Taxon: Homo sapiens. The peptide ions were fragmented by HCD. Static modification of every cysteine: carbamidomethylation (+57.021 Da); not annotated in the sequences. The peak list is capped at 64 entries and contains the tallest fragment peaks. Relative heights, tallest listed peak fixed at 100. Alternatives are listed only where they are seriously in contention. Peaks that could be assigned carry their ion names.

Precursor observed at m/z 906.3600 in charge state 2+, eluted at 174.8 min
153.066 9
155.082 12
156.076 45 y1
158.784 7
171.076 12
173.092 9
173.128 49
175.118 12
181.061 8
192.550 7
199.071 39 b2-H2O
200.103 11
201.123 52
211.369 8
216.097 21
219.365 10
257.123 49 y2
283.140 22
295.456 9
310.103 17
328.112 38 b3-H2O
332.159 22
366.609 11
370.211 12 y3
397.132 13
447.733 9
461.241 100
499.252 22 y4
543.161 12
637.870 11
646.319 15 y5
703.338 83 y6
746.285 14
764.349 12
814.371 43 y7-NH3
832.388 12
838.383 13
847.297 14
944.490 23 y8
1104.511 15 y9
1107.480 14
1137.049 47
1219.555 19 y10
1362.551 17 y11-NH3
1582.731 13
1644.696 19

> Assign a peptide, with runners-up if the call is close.
ESESCDCLQGFQ(+0.98)LTH
Posterior probability: 99%

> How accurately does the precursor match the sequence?
Error -4.6 ppm vs. calculated m/z 906.3642.

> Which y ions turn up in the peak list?
y1, y2, y3, y4, y5, y6, y8, y9 and y10.